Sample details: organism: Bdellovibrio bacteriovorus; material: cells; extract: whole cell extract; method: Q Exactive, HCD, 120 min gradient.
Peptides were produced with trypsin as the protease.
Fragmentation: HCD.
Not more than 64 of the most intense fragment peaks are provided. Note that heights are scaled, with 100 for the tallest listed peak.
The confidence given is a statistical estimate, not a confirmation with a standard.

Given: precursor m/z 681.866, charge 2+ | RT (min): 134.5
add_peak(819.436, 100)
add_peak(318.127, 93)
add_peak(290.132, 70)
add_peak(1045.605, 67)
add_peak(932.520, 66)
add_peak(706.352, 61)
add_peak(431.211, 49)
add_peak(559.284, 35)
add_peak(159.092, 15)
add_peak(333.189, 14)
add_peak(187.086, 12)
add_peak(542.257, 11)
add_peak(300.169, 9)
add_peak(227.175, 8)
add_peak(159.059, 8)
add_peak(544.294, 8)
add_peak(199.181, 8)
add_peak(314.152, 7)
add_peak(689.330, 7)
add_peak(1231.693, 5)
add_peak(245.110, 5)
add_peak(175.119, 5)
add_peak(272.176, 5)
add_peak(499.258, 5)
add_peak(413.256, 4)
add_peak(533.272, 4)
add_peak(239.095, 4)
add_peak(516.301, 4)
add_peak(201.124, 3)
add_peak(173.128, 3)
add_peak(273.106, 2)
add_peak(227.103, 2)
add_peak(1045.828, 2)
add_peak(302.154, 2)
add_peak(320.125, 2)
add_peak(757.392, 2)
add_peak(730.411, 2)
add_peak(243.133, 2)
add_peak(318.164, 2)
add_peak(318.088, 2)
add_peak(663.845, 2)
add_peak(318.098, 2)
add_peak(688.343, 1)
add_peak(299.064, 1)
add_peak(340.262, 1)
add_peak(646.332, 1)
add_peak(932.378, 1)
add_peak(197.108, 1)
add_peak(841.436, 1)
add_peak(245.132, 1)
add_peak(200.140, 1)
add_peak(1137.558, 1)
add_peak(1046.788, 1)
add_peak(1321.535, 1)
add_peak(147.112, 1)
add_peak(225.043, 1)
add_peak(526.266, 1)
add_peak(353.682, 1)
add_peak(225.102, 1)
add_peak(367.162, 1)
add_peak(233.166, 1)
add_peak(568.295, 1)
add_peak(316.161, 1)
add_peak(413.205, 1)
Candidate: MWLIIFPEGTR
Confidence: 0.99
Not ruled out: -
Chemical formula: C65H99N15O15S
Measured neutral mass: 1361.717 Da
Order not shown by the fragments: P7-E8, G9-T10
Identified fragments: 159.092 immonium W; 175.119 y1; 199.181 int. LI-CO; 227.103 int. PE; 227.175 int. LI; 272.176 int. WL-CO; 290.132 a2; 300.169 int. WL; 316.161 y3-NH3; 318.127 b2; 333.189 y3; 340.262 int. LII; 353.682 y6^2; 413.205 b3-H2O; 413.256 int. WLI; 431.211 b3; 516.301 a4; 542.257 y5-NH3; 544.294 b4; 559.284 y5; 688.343 y6-H2O; 689.330 y6-NH3; 706.352 y6; 819.436 y7; 932.520 y8; 1045.605 y9; 1231.693 y10